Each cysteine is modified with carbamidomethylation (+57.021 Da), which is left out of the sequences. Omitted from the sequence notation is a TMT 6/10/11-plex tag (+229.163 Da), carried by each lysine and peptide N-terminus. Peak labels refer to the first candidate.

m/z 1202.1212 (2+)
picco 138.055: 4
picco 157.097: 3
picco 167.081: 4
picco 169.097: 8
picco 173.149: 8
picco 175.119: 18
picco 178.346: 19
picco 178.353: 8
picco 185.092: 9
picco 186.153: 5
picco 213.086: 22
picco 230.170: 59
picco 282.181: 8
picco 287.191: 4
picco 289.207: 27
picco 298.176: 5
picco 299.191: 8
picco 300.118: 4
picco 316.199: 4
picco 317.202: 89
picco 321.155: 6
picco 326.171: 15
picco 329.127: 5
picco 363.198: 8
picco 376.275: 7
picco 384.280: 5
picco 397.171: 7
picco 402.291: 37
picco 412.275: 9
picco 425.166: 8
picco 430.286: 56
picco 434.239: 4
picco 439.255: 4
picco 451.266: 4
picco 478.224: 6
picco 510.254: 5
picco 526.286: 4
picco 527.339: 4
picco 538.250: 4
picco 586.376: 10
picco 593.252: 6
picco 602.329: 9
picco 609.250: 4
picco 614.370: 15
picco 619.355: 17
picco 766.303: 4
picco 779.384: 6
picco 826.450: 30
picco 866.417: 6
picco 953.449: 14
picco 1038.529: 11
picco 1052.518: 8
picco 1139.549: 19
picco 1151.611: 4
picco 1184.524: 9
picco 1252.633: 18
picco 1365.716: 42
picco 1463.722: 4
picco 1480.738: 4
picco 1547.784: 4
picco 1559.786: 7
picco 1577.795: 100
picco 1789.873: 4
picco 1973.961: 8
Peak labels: y1+ (175.119), y3+ (451.266), y5+ (619.355), y6+ (779.384), y7+ (866.417), y8+ (953.449), y9+ (1052.518), y10+ (1139.549), y11+ (1252.633), y12+ (1365.716), y13+ (1480.738), y14+ (1577.795), y16+ (1789.873), y18+ (1973.961), b1+ (317.202), b2+ (430.286), b3+ (527.339), b4+ (614.370), b6+ (826.450), b8+ (1038.529), b9+ (1151.611), y2-NH3+ (321.155), y3-NH3+ (434.239), y5-NH3+ (602.329), y13-NH3+ (1463.722), y14-H2O+ (1559.786), b2-H2O+ (412.275), a1+ (289.207), a2+ (402.291), a4+ (586.376), int PS-CO (157.097), int PS-H2O (167.081), int PA (169.097), int PS (185.092), int PD (213.086), int PAL (282.181), int LPS (298.176), int SPD (300.118), int PDI (326.171), int CPA (329.127), int PSPD (397.171), int PDPD (425.166), int PDIL (439.255), int PDILS (526.286), int PDPDI (538.250), int PSPDPD (609.250), intact tag (230.170)
Putative IDs:
#1 SLPSPDPDILSVSSCPALYR (firm, 99%)
Calculated monoisotopic mass: 2402.2355 Da | Precursor mass error: -3.2 ppm | Explained intensity: 87% | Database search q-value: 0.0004 | Observed mass: 2402.228 Da | Peptide ends: one end was not made by the enzyme

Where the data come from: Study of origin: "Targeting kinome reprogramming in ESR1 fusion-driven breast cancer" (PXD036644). The study covers Homo sapiens and Mus musculus. The sample: material: patient-derived xenograft tumor; clinical group: ER-positive breast cancer; fraction: 05. Enzymatic digestion was performed using trypsin. Spectra from LTQ Orbitrap, fragmentation method HCD.